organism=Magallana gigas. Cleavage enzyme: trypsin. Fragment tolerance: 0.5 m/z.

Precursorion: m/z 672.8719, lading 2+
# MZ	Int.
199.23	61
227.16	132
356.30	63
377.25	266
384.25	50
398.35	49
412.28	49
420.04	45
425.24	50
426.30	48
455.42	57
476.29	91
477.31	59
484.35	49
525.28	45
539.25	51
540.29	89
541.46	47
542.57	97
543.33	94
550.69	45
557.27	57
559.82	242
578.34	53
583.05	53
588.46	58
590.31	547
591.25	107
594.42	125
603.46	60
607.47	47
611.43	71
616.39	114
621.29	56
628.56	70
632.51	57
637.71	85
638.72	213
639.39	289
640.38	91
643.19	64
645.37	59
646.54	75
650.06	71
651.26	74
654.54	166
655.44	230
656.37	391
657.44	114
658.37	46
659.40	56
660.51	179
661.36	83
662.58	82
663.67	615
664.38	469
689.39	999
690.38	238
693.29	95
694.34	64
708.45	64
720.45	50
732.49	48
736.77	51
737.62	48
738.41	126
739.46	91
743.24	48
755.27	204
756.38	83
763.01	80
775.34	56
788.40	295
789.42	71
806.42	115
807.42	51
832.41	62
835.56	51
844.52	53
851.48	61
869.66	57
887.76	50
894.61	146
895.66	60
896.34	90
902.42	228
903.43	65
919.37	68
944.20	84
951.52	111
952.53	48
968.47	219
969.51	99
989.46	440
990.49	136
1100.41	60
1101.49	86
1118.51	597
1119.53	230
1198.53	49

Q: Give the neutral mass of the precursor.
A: That works out to 1343.729 Da: (m/z − 1.00728) × 2.

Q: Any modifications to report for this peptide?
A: No, nothing to report.

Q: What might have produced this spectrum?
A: LLESNVVNVTEK
Confidence: confident, 99%
Next best: none

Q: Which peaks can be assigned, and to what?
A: 199.23 a2; 227.16 b2; 356.30 b3; 377.25 y3; 425.24 b4-H2O; 476.29 y4; 539.25 b5-H2O; 540.29 b5-NH3; 557.27 b5; 559.82 y10^2; 590.31 y5; 591.25 y5 M+1; 616.39 y11^2; 656.37 b6; 657.44 b6 M+1; 663.67 precursor-H2O^2; 689.39 y6; 690.38 y6 M+1; 738.41 b7-NH3; 755.27 b7; 756.38 b7 M+1; 788.40 y7; 789.42 y7 M+1; 851.48 b8-H2O; 902.42 y8; 903.43 y8 M+1; 951.52 b9-NH3; 952.53 b9-NH3 M+1; 968.47 b9; 969.51 b9 M+1; 989.46 y9; 990.49 y9 M+1; 1100.41 y10-H2O; 1101.49 y10-NH3; 1118.51 y10; 1119.53 y10 M+1; 1198.53 b11

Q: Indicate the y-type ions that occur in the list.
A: y3, y4, y5, y6, y7, y8, y9, y10 and y11.

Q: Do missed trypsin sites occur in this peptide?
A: Missed cleavages: none.